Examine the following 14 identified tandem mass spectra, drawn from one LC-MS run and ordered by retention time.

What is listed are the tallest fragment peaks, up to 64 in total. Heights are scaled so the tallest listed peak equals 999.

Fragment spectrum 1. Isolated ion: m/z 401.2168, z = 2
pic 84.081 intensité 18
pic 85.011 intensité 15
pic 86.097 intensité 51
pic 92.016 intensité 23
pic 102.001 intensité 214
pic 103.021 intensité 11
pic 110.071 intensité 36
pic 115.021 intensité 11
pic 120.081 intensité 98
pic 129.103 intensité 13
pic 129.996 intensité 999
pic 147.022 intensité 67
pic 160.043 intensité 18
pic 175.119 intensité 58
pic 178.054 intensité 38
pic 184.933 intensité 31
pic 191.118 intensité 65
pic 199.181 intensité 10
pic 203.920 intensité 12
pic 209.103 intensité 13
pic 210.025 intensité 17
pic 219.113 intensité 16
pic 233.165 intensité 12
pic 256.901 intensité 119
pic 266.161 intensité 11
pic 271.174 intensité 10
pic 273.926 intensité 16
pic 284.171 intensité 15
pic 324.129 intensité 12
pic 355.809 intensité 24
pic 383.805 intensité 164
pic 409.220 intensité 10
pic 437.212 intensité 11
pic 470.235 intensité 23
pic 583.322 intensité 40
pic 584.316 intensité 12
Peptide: AFIDAHK
Posterior probability: 90%
Close rivals: none
Assignments: 284.171 is y2, 470.235 is y4, 583.322 is y5, 219.113 is b2, 129.103 is y1-18, 266.161 is y2-18, 191.118 is a2, 84.081 is imm. K-17, 86.097 is imm. L/I, 110.071 is imm. H, 120.081 is imm. F

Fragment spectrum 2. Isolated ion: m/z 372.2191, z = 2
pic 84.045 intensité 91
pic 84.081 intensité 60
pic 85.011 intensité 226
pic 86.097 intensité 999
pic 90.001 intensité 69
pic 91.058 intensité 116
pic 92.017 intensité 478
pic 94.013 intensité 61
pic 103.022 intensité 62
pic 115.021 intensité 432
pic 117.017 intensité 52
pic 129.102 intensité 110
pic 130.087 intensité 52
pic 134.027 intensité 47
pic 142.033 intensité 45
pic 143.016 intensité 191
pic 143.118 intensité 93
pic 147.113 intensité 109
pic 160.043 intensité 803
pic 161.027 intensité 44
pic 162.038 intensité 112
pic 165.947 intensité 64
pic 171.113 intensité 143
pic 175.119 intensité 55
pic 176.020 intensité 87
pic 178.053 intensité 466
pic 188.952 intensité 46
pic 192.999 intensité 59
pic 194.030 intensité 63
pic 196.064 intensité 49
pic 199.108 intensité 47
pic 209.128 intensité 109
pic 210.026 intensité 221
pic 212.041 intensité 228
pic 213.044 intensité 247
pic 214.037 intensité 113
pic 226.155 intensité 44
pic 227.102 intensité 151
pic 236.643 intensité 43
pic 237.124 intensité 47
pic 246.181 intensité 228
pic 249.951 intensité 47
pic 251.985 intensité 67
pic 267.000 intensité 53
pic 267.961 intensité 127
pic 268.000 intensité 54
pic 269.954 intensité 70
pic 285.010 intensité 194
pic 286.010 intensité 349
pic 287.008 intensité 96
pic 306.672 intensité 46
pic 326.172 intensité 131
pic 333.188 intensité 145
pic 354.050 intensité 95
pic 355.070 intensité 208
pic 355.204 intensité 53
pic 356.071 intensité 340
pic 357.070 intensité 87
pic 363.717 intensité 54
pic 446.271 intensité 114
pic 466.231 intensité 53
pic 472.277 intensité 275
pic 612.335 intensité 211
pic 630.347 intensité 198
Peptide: LGTPEVK
Posterior probability: 98%
Close rivals: none
Assignments: 147.113 is y1, 246.181 is y2, 472.277 is y4, 236.643 is y4(2+), 630.347 is y6, 171.113 is b2, 129.102 is y1-18, 130.087 is y1-17, 612.335 is y6-18, 306.672 is y6-18(2+), 143.118 is a2, 326.172 is PEV internal, 84.045 is imm. E-18, 84.081 is imm. K-17, 86.097 is imm. L/I

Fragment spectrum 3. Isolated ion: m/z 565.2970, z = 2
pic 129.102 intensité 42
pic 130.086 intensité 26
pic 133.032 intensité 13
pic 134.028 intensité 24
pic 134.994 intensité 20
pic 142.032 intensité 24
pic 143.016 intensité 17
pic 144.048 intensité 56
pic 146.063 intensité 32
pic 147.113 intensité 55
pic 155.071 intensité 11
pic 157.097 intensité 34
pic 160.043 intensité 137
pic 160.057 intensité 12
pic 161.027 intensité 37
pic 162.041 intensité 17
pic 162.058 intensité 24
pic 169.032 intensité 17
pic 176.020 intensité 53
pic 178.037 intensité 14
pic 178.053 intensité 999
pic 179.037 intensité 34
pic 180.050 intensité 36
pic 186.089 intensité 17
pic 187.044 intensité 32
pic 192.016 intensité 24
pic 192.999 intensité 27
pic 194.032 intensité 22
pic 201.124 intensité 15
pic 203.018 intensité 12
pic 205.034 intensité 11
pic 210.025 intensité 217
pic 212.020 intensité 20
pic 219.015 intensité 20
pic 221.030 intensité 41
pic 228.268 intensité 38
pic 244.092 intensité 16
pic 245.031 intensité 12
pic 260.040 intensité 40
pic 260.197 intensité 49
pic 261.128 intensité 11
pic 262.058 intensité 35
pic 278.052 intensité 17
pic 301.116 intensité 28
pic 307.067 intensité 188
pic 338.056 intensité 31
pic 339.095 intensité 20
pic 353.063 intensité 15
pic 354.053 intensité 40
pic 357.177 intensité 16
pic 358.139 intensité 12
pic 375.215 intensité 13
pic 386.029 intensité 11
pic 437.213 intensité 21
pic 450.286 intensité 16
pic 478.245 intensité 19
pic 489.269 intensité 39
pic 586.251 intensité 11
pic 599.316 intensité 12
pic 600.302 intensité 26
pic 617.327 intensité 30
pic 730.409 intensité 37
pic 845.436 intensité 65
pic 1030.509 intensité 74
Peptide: VGQDLQNDIK
Posterior probability: 99%
Close rivals: none
Assignments: 147.113 is y1, 260.197 is y2, 489.269 is y4, 617.327 is y5, 730.409 is y6, 845.436 is y7, 1030.509 is y9, 157.097 is b2, 130.086 is y1-17, 599.316 is y5-18, 600.302 is y5-17, 478.245 is y8-18(2+), 129.102 is a2

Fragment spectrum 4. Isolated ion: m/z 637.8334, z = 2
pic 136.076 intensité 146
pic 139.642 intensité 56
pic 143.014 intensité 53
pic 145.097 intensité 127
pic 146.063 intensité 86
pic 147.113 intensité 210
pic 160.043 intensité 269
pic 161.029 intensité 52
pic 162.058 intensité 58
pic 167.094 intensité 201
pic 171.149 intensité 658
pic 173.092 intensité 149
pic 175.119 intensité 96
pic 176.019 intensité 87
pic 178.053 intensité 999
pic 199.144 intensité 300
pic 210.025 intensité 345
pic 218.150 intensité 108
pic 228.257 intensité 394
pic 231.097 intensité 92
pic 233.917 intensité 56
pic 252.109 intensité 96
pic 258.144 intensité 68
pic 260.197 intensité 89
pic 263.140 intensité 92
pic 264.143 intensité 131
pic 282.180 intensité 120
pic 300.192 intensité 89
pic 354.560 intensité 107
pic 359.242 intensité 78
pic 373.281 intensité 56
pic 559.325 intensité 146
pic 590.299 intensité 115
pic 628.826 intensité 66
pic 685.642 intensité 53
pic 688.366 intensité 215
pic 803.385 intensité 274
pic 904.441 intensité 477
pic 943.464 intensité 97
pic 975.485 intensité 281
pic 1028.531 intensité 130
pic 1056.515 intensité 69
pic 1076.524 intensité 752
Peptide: VVTATDEAELAR
Posterior probability: 99%
Close rivals: none
Assignments: 175.119 is y1, 359.242 is y3, 559.325 is y5, 688.366 is y6, 803.385 is y7, 904.441 is y8, 975.485 is y9, 1076.524 is y10, 199.144 is b2, 300.192 is b3, 282.180 is b3-18, 171.149 is a2, 628.826 is precursor-18(2+), 145.097 is TA-28 internal, 173.092 is TA internal

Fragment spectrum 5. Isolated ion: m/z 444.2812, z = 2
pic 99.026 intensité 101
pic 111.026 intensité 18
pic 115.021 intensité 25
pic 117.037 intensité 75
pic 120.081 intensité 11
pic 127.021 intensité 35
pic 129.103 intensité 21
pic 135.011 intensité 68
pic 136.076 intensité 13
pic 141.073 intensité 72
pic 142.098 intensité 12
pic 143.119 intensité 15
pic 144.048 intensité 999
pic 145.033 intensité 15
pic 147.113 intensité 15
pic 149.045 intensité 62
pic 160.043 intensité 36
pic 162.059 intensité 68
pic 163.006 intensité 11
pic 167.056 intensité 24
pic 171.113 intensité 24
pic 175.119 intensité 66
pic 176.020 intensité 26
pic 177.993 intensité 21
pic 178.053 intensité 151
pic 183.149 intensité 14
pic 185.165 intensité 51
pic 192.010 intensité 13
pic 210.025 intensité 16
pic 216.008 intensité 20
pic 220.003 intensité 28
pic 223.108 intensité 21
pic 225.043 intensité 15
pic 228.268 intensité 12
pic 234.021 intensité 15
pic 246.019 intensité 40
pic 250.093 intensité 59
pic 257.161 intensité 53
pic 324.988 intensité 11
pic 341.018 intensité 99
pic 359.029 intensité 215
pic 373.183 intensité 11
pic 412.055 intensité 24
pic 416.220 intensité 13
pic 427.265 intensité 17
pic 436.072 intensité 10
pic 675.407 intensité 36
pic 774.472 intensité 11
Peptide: IVSLTNLK
Posterior probability: 90%
Close rivals: none
Assignments: 147.113 is y1, 675.407 is y6, 774.472 is y7, 129.103 is y1-18, 185.165 is a2

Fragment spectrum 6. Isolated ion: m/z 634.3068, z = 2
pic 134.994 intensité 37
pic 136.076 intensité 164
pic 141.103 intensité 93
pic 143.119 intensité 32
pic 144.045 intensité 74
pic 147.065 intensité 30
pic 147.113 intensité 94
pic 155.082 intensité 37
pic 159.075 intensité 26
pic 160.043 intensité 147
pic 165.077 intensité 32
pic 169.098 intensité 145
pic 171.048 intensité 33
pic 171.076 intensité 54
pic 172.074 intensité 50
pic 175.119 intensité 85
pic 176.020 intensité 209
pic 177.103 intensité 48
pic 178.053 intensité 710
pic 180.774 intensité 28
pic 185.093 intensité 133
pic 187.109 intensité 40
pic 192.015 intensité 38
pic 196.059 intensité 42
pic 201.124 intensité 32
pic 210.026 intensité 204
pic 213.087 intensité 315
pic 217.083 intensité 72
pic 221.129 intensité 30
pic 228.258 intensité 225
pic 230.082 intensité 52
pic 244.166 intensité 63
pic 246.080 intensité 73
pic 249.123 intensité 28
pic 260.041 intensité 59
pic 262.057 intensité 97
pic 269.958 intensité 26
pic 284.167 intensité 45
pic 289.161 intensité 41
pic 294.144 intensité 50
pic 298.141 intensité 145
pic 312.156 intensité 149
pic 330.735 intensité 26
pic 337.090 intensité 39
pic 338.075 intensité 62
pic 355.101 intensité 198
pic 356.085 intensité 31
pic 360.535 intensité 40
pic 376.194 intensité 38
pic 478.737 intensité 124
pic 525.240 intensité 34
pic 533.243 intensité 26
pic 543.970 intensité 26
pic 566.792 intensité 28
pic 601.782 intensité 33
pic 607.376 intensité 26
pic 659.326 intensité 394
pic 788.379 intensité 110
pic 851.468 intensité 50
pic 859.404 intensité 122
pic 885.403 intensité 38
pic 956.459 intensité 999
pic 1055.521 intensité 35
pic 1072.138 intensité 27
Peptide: DPVPAEPWSGGR
Posterior probability: 99%
Close rivals: none
Assignments: 175.119 is y1, 289.161 is y3, 376.194 is y4, 659.326 is y6, 788.379 is y7, 859.404 is y8, 956.459 is y9, 478.737 is y9(2+), 1055.521 is y10, 213.087 is b2, 312.156 is b3, 294.144 is b3-18, 185.093 is a2, 298.141 is PAE internal

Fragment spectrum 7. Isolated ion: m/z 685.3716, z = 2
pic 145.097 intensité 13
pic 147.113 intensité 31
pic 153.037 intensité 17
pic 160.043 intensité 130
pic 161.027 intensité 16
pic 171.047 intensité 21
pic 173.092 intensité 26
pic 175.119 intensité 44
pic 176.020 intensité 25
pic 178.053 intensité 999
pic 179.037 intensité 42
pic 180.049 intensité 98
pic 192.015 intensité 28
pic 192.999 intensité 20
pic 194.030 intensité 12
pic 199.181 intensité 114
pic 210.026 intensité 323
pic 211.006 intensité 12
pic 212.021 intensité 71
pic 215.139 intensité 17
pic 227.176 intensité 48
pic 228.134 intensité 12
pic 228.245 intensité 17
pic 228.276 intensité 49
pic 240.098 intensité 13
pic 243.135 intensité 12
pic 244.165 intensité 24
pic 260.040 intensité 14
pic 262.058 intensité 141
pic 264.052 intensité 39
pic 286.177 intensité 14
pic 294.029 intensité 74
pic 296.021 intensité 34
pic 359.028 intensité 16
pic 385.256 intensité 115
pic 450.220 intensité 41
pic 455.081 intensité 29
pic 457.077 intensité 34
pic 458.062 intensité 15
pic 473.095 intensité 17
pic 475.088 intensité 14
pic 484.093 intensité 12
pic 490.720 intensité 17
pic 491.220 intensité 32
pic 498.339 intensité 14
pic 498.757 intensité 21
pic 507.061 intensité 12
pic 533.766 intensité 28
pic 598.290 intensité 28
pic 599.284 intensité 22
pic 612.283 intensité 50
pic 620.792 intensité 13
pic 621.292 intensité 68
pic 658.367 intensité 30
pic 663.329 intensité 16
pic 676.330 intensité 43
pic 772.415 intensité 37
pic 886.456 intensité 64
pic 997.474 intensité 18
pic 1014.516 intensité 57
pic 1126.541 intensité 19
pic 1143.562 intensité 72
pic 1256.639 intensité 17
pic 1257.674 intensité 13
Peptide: ILEQNNC[Carbamidomethyl]LPIR
Posterior probability: 90%
Close rivals: none
Assignments: 175.119 is y1, 385.256 is y3, 498.339 is y4, 658.367 is y5, 772.415 is y6, 886.456 is y7, 1014.516 is y8, 1143.562 is y9, 1256.639 is y10, 227.176 is b2, 1126.541 is y9-17, 199.181 is a2

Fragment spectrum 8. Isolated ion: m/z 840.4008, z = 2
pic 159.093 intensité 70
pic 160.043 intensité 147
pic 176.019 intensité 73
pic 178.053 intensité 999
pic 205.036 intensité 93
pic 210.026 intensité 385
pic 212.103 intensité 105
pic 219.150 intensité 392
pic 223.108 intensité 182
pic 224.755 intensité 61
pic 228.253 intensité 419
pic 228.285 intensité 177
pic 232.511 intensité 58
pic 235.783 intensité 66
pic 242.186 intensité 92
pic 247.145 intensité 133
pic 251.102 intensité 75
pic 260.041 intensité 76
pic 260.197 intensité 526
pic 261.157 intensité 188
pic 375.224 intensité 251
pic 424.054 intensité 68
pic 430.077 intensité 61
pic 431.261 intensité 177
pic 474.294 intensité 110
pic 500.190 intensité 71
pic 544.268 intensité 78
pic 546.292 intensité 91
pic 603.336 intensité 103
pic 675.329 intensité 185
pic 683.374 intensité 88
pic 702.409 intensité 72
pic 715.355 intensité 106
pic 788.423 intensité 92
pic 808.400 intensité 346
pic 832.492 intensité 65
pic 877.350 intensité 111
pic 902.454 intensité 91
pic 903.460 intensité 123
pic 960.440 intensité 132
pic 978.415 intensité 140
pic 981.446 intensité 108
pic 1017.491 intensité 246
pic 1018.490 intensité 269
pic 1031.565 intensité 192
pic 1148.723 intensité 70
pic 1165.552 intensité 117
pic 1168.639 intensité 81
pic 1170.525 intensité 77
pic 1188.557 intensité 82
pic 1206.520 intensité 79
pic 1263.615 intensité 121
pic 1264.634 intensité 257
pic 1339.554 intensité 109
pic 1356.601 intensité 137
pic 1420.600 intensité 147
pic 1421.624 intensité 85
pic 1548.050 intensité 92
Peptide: SYM[Oxidation]NHDLTVEVDLK
Posterior probability: 99%
Close rivals: none
Assignments: 260.197 is y2, 375.224 is y3, 474.294 is y4, 603.336 is y5, 702.409 is y6, 1031.565 is y9, 1168.639 is y10, 715.355 is y12(2+), 251.102 is b2, 877.350 is b7, 978.415 is b8, 1206.520 is b10, 1420.600 is b12, 242.186 is y2-18, 1264.634 is y11-18, 223.108 is a2, 808.400 is precursor-64(2+)

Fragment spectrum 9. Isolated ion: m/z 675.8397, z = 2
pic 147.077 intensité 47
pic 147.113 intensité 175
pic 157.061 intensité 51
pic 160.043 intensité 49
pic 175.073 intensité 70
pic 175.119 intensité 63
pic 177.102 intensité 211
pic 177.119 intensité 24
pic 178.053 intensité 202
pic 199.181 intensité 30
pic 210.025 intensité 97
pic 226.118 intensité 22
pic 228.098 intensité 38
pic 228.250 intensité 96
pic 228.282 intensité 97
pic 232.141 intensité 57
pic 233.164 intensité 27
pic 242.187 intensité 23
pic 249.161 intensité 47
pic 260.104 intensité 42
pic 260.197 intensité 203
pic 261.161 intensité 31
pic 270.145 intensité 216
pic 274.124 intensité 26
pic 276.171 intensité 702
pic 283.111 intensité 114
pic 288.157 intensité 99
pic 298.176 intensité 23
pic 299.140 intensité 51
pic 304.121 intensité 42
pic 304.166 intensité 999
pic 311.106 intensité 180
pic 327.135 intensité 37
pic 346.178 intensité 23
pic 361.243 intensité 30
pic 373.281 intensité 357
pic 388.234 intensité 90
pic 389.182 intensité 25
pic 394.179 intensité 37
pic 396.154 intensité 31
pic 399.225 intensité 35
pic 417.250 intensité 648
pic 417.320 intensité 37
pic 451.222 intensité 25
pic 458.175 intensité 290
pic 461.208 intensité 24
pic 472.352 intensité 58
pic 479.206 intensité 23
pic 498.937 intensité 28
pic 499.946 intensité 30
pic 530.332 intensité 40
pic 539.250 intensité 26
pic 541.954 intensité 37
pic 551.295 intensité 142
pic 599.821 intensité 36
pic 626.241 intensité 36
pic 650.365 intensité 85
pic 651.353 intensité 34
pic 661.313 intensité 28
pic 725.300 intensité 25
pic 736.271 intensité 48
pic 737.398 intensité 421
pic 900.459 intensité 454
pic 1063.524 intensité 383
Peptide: SSIYYSVYGVGR
Posterior probability: 99%
Close rivals: none
Assignments: 175.119 is y1, 232.141 is y2, 388.234 is y4, 551.295 is y5, 650.365 is y6, 737.398 is y7, 900.459 is y8, 1063.524 is y9, 175.073 is b2, 288.157 is b3, 451.222 is b4, 157.061 is b2-18, 270.145 is b3-18, 147.077 is a2

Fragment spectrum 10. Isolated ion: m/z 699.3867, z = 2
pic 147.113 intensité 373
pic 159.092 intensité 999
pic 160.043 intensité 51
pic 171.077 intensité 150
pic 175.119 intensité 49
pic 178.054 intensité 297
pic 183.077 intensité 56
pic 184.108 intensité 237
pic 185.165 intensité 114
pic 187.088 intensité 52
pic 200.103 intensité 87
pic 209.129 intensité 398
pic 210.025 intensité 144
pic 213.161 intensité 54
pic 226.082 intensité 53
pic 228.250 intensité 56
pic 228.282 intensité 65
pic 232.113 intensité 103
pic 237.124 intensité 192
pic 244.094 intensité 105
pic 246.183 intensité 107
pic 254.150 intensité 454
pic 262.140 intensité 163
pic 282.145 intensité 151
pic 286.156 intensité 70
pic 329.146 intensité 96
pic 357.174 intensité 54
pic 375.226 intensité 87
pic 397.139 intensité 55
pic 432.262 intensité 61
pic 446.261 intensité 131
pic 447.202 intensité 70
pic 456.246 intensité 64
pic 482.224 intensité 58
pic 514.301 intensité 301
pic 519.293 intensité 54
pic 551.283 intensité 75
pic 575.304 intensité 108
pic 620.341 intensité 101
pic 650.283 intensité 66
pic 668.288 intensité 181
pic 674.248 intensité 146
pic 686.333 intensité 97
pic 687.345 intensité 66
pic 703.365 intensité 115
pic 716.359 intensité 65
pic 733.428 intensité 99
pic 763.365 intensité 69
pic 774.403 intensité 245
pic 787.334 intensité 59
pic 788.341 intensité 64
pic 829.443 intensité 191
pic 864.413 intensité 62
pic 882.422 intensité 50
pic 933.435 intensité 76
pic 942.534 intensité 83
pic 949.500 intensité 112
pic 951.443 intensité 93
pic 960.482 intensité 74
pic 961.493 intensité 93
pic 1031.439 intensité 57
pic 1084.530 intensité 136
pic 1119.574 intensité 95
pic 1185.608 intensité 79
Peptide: IVNEILSDPELR
Posterior probability: 90%
Close rivals: none
Assignments: 175.119 is y1, 514.301 is y4, 716.359 is y6, 829.443 is y7, 942.534 is y8, 1185.608 is y10, 213.161 is b2, 456.246 is b4, 185.165 is a2

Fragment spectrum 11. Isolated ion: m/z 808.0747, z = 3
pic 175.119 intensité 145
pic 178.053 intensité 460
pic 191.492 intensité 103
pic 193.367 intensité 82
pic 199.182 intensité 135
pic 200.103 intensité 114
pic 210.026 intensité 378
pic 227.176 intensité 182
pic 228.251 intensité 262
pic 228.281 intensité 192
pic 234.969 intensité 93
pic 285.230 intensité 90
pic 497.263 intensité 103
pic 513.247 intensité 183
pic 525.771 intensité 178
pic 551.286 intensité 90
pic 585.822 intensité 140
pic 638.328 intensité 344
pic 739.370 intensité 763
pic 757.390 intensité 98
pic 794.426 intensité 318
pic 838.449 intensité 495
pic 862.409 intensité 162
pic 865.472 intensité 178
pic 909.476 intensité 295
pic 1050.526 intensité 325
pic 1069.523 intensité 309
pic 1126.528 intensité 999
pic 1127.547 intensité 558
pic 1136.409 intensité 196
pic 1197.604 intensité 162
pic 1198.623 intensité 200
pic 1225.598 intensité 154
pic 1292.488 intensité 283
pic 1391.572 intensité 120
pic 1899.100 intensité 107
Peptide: FLHDPLAAQGFVGC[Carbamidomethyl]AVTSNVYR
Posterior probability: 99%
Close rivals: none
Assignments: 175.119 is y1, 551.286 is y4, 638.328 is y5, 739.370 is y6, 838.449 is y7, 909.476 is y8, 1069.523 is y9, 1126.528 is y10, 1225.598 is y11, 513.247 is b4, 794.426 is b7, 865.472 is b8, 497.263 is b9(2+), 1050.526 is b10, 525.771 is b10(2+), 1197.604 is b11, 200.103 is AQ internal

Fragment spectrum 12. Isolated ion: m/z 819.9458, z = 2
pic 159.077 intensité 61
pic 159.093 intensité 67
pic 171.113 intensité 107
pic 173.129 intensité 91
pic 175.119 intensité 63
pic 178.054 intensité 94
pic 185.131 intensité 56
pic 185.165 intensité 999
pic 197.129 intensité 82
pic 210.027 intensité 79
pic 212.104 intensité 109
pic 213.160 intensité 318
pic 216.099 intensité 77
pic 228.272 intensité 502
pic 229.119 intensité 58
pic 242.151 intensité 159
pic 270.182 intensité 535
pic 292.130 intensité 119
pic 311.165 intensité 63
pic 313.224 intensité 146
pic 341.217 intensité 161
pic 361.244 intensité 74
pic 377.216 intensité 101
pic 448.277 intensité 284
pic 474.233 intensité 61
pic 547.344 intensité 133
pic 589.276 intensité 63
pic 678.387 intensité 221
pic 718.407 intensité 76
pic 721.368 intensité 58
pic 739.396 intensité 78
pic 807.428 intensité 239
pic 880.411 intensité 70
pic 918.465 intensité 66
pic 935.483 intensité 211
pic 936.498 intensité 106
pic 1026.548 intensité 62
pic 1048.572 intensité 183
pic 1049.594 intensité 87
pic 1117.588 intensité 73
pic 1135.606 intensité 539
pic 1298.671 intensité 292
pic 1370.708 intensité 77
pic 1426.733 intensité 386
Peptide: VIGAYSLQEMVSTLK
Posterior probability: 99%
Close rivals: none
Assignments: 361.244 is y3, 448.277 is y4, 547.344 is y5, 678.387 is y6, 807.428 is y7, 935.483 is y8, 1048.572 is y9, 1135.606 is y10, 1298.671 is y11, 1426.733 is y13, 213.160 is b2, 270.182 is b3, 341.217 is b4, 918.465 is y8-17, 1117.588 is y10-18, 185.165 is a2, 313.224 is a4, 171.113 is IG internal, 242.151 is LQ internal, 292.130 is GAY internal

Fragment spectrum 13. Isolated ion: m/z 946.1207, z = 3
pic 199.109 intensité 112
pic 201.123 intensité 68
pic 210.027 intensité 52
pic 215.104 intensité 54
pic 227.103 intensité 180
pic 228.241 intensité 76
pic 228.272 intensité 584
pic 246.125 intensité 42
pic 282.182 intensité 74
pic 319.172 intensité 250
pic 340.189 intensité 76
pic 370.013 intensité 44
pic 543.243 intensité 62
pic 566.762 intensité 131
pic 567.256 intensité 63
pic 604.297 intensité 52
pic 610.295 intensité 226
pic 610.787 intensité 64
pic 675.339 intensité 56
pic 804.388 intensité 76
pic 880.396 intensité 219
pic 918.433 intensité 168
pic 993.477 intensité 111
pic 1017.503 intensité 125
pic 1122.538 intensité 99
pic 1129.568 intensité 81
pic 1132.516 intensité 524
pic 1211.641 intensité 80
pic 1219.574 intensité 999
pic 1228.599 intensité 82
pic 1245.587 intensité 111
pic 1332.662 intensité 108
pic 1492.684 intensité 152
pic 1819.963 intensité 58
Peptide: TPIEYAENVDIVC[Carbamidomethyl]LPEINANFDGSR
Posterior probability: 98%
Close rivals: none
Assignments: 319.172 is y3, 880.396 is y8, 993.477 is y9, 1122.538 is y10, 1219.574 is y11, 610.295 is y11(2+), 1332.662 is y12, 1492.684 is y13, 199.109 is b2, 604.297 is b5, 675.339 is b6, 804.388 is b7, 918.433 is b8, 1017.503 is b9, 1132.516 is b10, 1245.587 is b11, 1228.599 is b11-17, 215.104 is VD internal, 227.103 is PE internal, 340.189 is PIE internal

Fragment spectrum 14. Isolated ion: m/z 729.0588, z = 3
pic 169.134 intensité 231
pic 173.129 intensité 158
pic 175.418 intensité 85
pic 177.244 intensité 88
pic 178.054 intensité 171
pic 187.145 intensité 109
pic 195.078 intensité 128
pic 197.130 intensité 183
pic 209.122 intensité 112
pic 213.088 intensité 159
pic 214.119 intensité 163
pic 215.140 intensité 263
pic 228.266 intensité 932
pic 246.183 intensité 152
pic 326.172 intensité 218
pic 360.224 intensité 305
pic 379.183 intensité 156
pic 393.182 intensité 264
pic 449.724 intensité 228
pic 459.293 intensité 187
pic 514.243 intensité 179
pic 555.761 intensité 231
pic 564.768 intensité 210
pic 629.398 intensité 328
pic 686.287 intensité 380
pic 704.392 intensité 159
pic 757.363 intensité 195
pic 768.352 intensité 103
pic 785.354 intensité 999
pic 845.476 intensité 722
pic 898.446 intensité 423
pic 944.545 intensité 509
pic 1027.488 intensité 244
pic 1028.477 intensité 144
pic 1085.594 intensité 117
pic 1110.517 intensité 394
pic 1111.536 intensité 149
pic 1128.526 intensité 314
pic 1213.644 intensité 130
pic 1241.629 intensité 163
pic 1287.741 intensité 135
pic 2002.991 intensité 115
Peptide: DRNGENVIETLVSEGLVNVK
Posterior probability: 90%
Close rivals: none
Assignments: 246.183 is y2, 360.224 is y3, 459.293 is y4, 629.398 is y6, 845.476 is y8, 944.545 is y9, 1287.741 is y12, 686.287 is b6, 785.354 is b7, 393.182 is b7(2+), 898.446 is b8, 449.724 is b8(2+), 1027.488 is b9, 514.243 is b9(2+), 1128.526 is b10, 564.768 is b10(2+), 1241.629 is b11, 1110.517 is b10-18, 555.761 is b10-18(2+), 757.363 is a7, 187.145 is TL-28 internal, 197.130 is TL-18 internal, 214.119 is NV internal, 215.140 is TL internal

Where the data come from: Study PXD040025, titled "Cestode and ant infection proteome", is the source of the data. Organism(s): Temnothorax nylanderi. Haemolymph in ammonium bicarbonate, reduced (DTT), alkylated (iodoacetamide), LysC/trypsin digested, C18 StageTip; nanoLC 50 cm C18, 90 min gradient, Orbitrap Exploris 480 Top20 DDA with HCD. Digestion was done with trypsin. Fragmentation technique: HCD.